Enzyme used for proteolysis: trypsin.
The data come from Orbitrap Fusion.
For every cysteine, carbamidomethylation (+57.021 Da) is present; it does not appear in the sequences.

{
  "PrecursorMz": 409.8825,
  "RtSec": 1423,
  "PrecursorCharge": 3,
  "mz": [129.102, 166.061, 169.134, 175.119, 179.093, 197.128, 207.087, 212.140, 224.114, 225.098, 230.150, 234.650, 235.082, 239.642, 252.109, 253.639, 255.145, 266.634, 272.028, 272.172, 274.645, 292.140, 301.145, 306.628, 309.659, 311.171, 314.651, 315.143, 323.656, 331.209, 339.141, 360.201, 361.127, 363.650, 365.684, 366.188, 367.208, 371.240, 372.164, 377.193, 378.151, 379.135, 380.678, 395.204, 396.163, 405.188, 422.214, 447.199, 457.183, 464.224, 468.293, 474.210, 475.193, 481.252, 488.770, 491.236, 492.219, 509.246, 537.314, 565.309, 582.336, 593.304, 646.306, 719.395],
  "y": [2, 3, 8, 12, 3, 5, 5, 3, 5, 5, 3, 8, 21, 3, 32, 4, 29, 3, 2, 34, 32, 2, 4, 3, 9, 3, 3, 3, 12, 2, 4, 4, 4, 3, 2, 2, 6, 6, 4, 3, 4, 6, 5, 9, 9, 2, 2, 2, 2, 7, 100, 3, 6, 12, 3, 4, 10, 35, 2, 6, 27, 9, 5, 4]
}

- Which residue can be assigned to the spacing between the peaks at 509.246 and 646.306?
  Between the peaks lies a gap of 137.060, matching histidine (H), for which the residue mass is 137.059.

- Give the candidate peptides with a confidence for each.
  NHSGLHNPVPR
Confidence in the match: 0.99
Not ruled out: none

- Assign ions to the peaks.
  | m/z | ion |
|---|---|
| 468.293 | y4 |
| 509.246 | b5 |
| 272.172 | y2 |
| 252.109 | b2 |
| 255.145 | y2-NH3 |
| 582.336 | y5 |
| 235.082 | b2-NH3 |
| 175.119 | y1 |
| 481.252 | a5 |
| 323.656 | b6++ |
| 492.219 | b5-NH3 |
| 396.163 | b4 |
| 395.204 | int(HSGL) |
| 234.650 | y4++ |
| 169.134 | int(PV-CO) |
| 379.135 | b4-NH3 |
| 565.309 | y5-NH3 |
| 371.240 | y3 |
| 224.114 | a2 |
| 197.128 | int(PV) |
| 646.306 | b6 |
| 207.087 | int(HS-H2O) |
| 225.098 | int(HS) |
| 380.678 | b7++ |
| 491.236 | b5-H2O |
| 360.201 | y6++ |
| 378.151 | b4-H2O |
| 339.141 | b3 |
| 719.395 | y6 |
| 372.164 | b7-NH3++ |
| 488.770 | y9++ |
| 311.171 | int(NPV) |
| 314.651 | b6-H2O++ |
| 315.143 | b6-NH3++ |
| 422.214 | int(GLHN) |